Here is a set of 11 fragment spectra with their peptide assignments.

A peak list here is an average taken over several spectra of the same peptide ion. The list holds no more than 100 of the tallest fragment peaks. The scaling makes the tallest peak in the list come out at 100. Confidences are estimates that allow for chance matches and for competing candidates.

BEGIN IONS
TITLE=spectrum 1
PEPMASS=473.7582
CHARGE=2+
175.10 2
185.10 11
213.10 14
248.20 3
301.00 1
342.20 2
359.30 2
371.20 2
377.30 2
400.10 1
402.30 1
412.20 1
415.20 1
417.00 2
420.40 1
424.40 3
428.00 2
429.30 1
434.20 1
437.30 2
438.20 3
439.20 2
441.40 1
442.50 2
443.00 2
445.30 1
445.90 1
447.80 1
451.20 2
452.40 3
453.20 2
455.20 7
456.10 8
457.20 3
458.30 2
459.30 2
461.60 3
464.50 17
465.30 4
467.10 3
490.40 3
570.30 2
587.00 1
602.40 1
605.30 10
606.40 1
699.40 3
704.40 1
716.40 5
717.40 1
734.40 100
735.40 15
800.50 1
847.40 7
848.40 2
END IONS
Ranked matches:
  VLEDLETK	99%
Formula: C41H71N9O16
From protein: Endoplasmic reticulum transmembrane helix translocase (cta4, O14072)
Annotation: 248.20 -> y2 +TK | 490.40 -> y4 +LE | 605.30 -> y5 +D | 734.40 -> y6 +E | 847.40 -> y7 +L | 424.40 -> y7++ | 213.10 -> b2 +VL | 457.20 -> b4 +ED | 699.40 -> b6 +LE | 716.40 -> y6-H2O | 185.10 -> a2 | 464.50 -> precursor-H2O++ | 606.40 -> y5 isotope | 717.40 -> y6-H2O isotope | 735.40 -> y6 isotope | 848.40 -> y7 isotope

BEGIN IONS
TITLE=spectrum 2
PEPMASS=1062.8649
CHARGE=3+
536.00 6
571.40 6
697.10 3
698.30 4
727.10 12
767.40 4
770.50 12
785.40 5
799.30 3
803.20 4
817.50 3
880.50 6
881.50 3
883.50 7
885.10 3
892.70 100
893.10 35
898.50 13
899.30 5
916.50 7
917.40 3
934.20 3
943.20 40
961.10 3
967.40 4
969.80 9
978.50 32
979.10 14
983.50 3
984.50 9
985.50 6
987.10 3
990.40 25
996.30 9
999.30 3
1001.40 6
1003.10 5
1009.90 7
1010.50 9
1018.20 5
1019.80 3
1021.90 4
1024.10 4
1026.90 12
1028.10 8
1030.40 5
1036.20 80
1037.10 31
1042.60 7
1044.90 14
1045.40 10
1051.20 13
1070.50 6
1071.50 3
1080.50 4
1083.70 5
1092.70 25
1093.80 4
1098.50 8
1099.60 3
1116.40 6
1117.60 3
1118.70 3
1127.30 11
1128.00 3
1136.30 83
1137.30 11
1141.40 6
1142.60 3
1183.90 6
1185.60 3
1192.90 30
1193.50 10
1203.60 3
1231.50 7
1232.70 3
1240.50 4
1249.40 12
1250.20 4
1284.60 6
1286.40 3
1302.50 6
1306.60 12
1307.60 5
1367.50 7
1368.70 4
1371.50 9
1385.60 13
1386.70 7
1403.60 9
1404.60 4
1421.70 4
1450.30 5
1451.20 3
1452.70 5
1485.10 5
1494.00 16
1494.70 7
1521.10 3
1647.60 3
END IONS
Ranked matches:
  VTSGTEDLLSLDATPFSPTLAPQHTSSNATK	99%
Formula: C137H220N36O51
From protein: Uncharacterized calcium-binding protein C800.10c (SPBC800.10c, Q9HGL2)
Annotation: 1070.50 -> y10 | 1452.70 -> y14 | 727.10 -> y14++ | 770.50 -> y15++ +S | 892.70 -> y17++ +PF | 943.20 -> y18++ +T | 978.50 -> y19++ +A | 1036.20 -> y20++ +D | 1092.70 -> y21++ +L | 1136.30 -> y22++ +S | 1192.90 -> y23++ +L | 1249.40 -> y24++ +L | 1306.60 -> y25++ +D | 1371.50 -> y26++ +E | 1421.70 -> y27++ +T | 1450.30 -> y28++ +G | 1494.00 -> y29++ +S | 996.30 -> y29+++ | 1302.50 -> b13 | 1403.60 -> b14 +T | 1127.30 -> y22-H2O++ | 785.40 -> b8-H2O | 898.50 -> b9-H2O | 1284.60 -> b13-H2O | 1385.60 -> b14-H2O | 1098.50 -> b11-H2O or b22-H2O++ | 1071.50 -> y10 isotope | 1386.70 -> b14-H2O isotope | 1404.60 -> b14 isotope

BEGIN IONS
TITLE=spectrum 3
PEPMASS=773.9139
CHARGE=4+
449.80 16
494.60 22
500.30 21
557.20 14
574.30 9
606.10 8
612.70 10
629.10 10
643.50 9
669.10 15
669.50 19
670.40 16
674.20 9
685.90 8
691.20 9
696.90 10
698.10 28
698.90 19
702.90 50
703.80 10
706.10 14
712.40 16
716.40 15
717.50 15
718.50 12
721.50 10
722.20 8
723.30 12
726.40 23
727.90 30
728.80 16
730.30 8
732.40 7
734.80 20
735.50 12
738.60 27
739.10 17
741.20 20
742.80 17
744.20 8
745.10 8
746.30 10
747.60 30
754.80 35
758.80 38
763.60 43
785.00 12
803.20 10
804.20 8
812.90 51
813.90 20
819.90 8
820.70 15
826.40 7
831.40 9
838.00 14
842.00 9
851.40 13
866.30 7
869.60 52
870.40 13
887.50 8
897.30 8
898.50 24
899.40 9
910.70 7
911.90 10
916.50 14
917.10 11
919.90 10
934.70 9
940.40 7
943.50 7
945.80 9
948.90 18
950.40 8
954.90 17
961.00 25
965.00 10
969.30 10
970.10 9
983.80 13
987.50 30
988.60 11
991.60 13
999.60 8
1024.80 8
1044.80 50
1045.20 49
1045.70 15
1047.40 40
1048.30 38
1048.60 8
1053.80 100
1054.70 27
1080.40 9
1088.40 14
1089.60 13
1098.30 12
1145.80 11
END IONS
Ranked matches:
  VIESLNM[Oxidation]IAPGTLLVADNIITPGAPEYHK	99%
Formula: C139H226N34O43S
From protein: Probable catechol O-methyltransferase 1 (SPBC119.03, O42898)
Annotation: 999.60 -> y9 | 763.60 -> y14++ | 812.90 -> y15++ +V | 869.60 -> y16++ +L | 1053.80 -> y20++ | 702.90 -> y20+++ | 1145.80 -> y22++ +IA | 916.50 -> b8 | 987.50 -> b9 +A | 934.70 -> b18++ | 1047.40 -> b20++ +II | 1098.30 -> b21++ +T | 898.50 -> y8 or b8-H2O | 988.60 -> b9 isotope

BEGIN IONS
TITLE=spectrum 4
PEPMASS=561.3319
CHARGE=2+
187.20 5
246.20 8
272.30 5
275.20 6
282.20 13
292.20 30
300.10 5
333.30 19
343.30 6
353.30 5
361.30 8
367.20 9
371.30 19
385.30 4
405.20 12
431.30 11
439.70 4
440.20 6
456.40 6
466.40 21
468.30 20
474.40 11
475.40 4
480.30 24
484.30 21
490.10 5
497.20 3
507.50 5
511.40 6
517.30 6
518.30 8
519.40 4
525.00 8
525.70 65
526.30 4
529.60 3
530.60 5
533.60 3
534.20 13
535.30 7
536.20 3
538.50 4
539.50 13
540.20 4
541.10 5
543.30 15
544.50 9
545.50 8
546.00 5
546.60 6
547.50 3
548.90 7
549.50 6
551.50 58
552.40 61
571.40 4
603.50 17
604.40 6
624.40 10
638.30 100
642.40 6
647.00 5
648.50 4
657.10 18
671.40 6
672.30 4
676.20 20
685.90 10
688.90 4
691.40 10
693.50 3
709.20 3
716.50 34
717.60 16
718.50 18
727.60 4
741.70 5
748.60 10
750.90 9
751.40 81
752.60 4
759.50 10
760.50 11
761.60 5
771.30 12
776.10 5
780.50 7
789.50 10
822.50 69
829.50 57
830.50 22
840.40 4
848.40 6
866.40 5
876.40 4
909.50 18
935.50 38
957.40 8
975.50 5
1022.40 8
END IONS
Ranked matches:
  VSIAISAFSVK	99%
Formula: C52H88N12O15
From protein: Probable methionine--tRNA ligase, cytoplasmic (rar1, Q9UUF2)
Annotation: 246.20 -> y2 +VK | 333.30 -> y3 +S | 480.30 -> y4 +F | 551.50 -> y5 +A | 638.30 -> y6 +S | 751.40 -> y7 +I | 822.50 -> y8 +A | 935.50 -> y9 +I | 468.30 -> y9++ | 187.20 -> b2 +VS | 300.10 -> b3 +I | 371.30 -> b4 +A | 484.30 -> b5 +I | 571.40 -> b6 +S | 642.40 -> b7 +A | 789.50 -> b8 +F | 876.40 -> b9 +S | 975.50 -> b10 +V | 282.20 -> b3-H2O | 353.30 -> b4-H2O | 466.40 -> b5-H2O | 624.40 -> b7-H2O | 272.30 -> a3 | 343.30 -> a4 | 552.40 -> precursor-H2O++ | 752.60 -> y7 isotope

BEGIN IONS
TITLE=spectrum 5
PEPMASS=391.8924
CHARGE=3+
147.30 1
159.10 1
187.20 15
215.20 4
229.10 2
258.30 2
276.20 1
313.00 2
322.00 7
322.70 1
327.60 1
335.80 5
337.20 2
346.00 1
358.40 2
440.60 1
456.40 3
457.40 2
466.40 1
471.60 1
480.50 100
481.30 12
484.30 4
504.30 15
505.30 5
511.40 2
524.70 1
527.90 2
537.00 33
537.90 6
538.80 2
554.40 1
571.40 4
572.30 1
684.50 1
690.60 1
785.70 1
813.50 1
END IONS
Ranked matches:
  TIRLWDLEK	99%
Formula: C54H88N14O15
From protein: Small ribosomal subunit protein RACK1 (cpc2, Q10281)
Annotation: 504.30 -> y4 | 480.50 -> y7++ +RLW | 537.00 -> y8++ +I | 215.20 -> b2 +TI | 484.30 -> b4 +RL | 335.80 -> b5++ +W | 187.20 -> a2 | 456.40 -> a4

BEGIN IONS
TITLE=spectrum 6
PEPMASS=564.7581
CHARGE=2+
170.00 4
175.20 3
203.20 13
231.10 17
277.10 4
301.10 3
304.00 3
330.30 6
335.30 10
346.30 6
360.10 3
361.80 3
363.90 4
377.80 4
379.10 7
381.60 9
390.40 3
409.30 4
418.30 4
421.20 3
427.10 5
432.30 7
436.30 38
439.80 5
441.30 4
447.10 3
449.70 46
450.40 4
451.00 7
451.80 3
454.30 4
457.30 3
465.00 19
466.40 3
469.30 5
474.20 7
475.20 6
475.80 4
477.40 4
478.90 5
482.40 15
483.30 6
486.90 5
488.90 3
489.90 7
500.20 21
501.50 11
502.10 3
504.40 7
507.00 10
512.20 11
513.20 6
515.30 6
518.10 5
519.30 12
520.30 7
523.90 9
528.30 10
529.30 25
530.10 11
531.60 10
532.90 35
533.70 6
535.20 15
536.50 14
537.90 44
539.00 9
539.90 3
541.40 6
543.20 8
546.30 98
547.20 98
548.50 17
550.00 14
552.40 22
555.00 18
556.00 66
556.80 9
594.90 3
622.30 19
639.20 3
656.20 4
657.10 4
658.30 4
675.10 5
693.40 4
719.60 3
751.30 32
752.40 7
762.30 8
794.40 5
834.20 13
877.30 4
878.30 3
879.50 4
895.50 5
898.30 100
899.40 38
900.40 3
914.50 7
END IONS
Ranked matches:
  TEM[Oxidation]ESVTTSK	99%
Formula: C44H77N11O21S
From protein: Gamma tubulin complex adapter mto1 (mto1, O94488)
Annotation: 335.30 -> y3 +TSK | 436.30 -> y4 +T | 535.20 -> y5 +V | 622.30 -> y6 +S | 751.30 -> y7 +E | 898.30 -> y8 +M[Oxidation] | 449.70 -> y8++ | 231.10 -> b2 +TE | 507.00 -> b4 +M[Oxidation]E | 794.40 -> b7 +SVT | 360.10 -> b3-H2O | 877.30 -> b8-H2O | 203.20 -> a2 | 556.00 -> precursor-H2O++ | 752.40 -> y7 isotope | 899.40 -> y8 isotope

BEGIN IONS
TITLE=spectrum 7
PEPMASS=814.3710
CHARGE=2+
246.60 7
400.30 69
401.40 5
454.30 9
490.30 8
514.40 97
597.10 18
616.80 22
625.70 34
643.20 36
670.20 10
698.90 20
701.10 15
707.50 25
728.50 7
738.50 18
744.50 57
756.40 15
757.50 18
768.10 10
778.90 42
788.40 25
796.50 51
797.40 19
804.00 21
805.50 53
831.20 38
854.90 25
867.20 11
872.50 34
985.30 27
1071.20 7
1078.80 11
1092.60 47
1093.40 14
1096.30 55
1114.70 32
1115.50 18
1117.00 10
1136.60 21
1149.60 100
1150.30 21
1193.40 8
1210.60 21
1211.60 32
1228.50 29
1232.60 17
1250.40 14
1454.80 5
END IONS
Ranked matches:
  VDYTGGYQTENPQR	99%
Formula: C69H102N20O26
From protein: Double-strand break repair protein rad32 (rad32, Q09683)
Annotation: 400.30 -> y3 +PQR | 514.40 -> y4 +N | 643.20 -> y5 +E | 744.50 -> y6 +T | 872.50 -> y7 +Q | 1092.60 -> y9 +GY | 1149.60 -> y10 +G | 1250.40 -> y11 +T | 625.70 -> y11++ | 707.50 -> y12++ +Y | 756.40 -> b7 | 985.30 -> b9 +QT | 1114.70 -> b10 +E | 1228.50 -> b11 +N | 1232.60 -> y11-H2O | 738.50 -> b7-H2O | 1210.60 -> b11-H2O | 1211.60 -> b11-NH3 | 728.50 -> a7 | 805.50 -> precursor-H2O++ | 401.40 -> y3 isotope | 1093.40 -> y9 isotope | 1115.50 -> b10 isotope

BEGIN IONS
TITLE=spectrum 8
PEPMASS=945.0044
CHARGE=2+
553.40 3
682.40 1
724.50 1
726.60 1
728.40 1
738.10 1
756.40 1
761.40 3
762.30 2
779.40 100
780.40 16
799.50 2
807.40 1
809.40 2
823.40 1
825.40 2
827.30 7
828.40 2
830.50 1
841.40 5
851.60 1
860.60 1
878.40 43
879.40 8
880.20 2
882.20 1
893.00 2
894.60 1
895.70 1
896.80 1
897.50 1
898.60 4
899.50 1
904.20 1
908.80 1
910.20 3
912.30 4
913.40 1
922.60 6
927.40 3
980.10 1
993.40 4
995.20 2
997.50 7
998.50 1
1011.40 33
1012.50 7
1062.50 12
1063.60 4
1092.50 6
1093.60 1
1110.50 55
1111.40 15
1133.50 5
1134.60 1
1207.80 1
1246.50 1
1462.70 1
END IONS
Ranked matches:
  VLVDTDLAIAVPEGTYGR	99%
Formula: C84H137N21O28
From protein: Probable deoxyuridine 5'-triphosphate nucleotidohydrolase (SPAC644.05c, Q9P6Q5)
Annotation: 553.40 -> y5 | 779.40 -> y7 +PE | 878.40 -> y8 +V | 1062.50 -> y10 +IA | 1133.50 -> y11 +A | 827.30 -> b8 | 1011.40 -> b10 +IA | 1110.50 -> b11 +V | 761.40 -> y7-H2O | 809.40 -> b8-H2O | 922.60 -> b9-H2O | 993.40 -> b10-H2O | 1092.50 -> b11-H2O | 780.40 -> y7 isotope | 828.40 -> b8 isotope | 879.40 -> y8 isotope | 1012.50 -> b10 isotope | 1063.60 -> y10 isotope | 1093.60 -> b11-H2O isotope | 1111.40 -> b11 isotope | 1134.60 -> y11 isotope

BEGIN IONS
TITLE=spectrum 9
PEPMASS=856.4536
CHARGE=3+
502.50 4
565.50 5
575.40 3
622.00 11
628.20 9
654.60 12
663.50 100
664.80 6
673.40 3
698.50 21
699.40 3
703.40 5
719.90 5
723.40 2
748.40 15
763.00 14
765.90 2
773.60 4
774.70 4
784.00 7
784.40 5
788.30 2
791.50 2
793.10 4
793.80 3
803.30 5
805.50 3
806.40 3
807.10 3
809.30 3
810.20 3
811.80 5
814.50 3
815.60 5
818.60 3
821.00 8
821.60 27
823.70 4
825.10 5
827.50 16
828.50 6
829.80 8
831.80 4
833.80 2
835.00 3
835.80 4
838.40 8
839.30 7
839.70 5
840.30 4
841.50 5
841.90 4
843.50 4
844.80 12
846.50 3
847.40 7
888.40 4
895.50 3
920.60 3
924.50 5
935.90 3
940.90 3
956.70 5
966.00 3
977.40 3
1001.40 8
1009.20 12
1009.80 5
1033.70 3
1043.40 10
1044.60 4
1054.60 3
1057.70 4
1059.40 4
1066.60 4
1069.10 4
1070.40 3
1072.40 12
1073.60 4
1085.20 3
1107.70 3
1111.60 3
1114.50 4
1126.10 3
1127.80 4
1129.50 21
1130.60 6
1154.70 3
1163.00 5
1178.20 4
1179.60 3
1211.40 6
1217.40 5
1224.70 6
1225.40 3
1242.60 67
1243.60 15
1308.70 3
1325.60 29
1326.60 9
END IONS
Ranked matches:
  VAGAGGQFSIIAGIPNASEEPVANGIK	90%
Formula: C113H183N31O37
From protein: Protein pim1 (pim1, P28745)
Annotation: 698.50 -> y7 | 827.50 -> y8 +E | 1043.40 -> y10 +SE | 1114.50 -> y11 +A | 1325.60 -> y13 +PN | 663.50 -> y13++ | 748.40 -> y15++ +GI | 888.40 -> b10 | 1001.40 -> b11 +I | 1072.40 -> b12 +A | 1129.50 -> b13 +G | 1242.60 -> b14 +I | 622.00 -> b14++ | 763.00 -> b17++ +PNA | 654.60 -> y13-H2O++ or y13-NH3++ | 699.40 -> y7 isotope | 828.50 -> y8 isotope | 1044.60 -> y10 isotope | 1073.60 -> b12 isotope | 1130.60 -> b13 isotope | 1243.60 -> b14 isotope | 1326.60 -> y13 isotope

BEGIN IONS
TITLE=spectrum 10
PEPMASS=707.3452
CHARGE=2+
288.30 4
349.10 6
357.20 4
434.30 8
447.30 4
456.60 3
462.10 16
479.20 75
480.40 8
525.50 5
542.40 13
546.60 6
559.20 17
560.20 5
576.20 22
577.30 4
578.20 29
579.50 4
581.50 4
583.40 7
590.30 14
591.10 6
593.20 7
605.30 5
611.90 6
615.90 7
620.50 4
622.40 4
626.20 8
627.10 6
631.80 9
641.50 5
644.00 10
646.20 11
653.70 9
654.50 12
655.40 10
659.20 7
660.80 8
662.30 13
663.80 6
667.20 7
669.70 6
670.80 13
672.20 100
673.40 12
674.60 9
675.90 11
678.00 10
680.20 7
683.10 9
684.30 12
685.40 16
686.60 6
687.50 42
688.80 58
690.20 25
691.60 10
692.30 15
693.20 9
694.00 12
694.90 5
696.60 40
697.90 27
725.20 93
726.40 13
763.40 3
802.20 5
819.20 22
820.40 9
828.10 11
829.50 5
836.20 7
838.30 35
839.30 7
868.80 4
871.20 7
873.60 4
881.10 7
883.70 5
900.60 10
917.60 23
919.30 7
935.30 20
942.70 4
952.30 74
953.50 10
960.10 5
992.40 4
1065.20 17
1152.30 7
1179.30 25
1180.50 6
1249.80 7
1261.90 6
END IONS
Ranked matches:
  YANLNIFVGC[Carbamidomethyl]DK	99%
Formula: C63H96N16O19S
From protein: Putative alpha,alpha-trehalose-phosphate synthase [UDP-forming] 100 kDa subunit (SPAC22F8.05, Q9UUI7)
Annotation: 479.20 -> y4 | 578.20 -> y5 +V | 725.20 -> y6 +F | 838.30 -> y7 +I | 952.30 -> y8 +N | 1065.20 -> y9 +L | 1179.30 -> y10 +N | 590.30 -> y10++ | 349.10 -> b3 +YAN | 462.10 -> b4 +L | 576.20 -> b5 +N | 836.20 -> b7 +IF | 935.30 -> b8 +V | 992.40 -> b9 +G | 1152.30 -> b10 +C[Carbamidomethyl] | 559.20 -> b5-NH3 | 672.20 -> b6-NH3 | 819.20 -> b7-NH3 | 480.40 -> y4 isotope | 577.30 -> b5 isotope | 839.30 -> y7 isotope | 1180.50 -> y10 isotope

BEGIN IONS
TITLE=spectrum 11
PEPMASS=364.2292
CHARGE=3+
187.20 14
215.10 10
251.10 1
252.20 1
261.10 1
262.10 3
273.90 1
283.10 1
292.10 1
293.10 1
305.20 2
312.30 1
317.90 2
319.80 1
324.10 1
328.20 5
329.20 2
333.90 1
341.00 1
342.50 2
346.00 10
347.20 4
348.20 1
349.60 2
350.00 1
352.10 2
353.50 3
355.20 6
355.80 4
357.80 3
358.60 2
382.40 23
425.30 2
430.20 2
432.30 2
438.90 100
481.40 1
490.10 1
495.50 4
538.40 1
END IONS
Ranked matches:
  TLLPQILHR	99%
Formula: C50H87N15O12
From protein: Probable dolichyl pyrophosphate Man9GlcNAc2 alpha-1,3-glucosyltransferase (alg6, O43053)
Annotation: 382.40 -> y6++ | 438.90 -> y7++ +L | 495.50 -> y8++ +L | 215.10 -> b2 +TL | 328.20 -> b3 +L | 187.20 -> a2

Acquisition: The analysed material came from Schizosaccharomyces pombe. Fragmentation was done with CID. Fragment tolerance: 0.5 m/z.